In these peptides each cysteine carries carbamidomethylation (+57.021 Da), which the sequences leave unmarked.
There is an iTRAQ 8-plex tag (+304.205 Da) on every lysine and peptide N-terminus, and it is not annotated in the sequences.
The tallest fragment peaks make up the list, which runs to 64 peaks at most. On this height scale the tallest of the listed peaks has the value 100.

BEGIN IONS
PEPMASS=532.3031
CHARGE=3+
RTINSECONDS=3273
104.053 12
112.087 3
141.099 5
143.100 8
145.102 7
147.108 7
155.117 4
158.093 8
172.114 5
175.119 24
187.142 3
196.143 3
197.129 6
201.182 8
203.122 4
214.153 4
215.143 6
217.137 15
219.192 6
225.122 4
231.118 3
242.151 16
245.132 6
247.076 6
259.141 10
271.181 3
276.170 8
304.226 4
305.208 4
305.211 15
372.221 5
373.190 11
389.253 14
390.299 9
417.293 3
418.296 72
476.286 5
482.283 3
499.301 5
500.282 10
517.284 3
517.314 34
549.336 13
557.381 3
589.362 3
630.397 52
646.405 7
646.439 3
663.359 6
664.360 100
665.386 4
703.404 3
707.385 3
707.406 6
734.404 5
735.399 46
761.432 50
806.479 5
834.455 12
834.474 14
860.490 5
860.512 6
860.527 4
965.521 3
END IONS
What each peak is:
| m/z | ion |
|---|---|
| 104.05 | immonium M |
| 112.09 | immonium R-17 |
| 158.09 | y1-17 |
| 175.12 | y1 |
| 203.12 | int(VM-28) |
| 217.14 | int(ML-28) |
| 231.12 | int(VM) |
| 242.15 | int(LQ) |
| 245.13 | int(ML) |
| 247.08 | int(MD) |
| 259.14 | y2-17 |
| 276.17 | y2 |
| 372.22 | y3-17 |
| 373.19 | int(MLQ) |
| 389.25 | y3 |
| 390.30 | a1 |
| 418.30 | b1 |
| 499.30 | y4-18 |
| 500.28 | y4-17 |
| 517.31 | y4 |
| 549.34 | b2 |
| 630.40 | y5 |
| 664.36 | b3 |
| 707.41 | a4 |
| 735.40 | b4 |
| 761.43 | y6 |
| 806.48 | a5 |
| 834.47 | b5 |
| 860.51 | y7 |
| 965.52 | b6 |
Assignment: LMDAVMLQLTR
ID confidence: high, 99%
Other contenders: none close
Mods: only the fixed ones
Calculated mass: 1593.8889 Da
Share of listed intensity explained: 77%
Cleavages seen: 10 of 10
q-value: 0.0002
Protein's organism: Felis catus
Measured neutral mass: 1593.887 Da

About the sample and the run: Sample: Felis catus. Conditions of this sample: time: 7 days post-infection. Proteolysis: trypsin. The peptides were measured on TripleTOF 5600.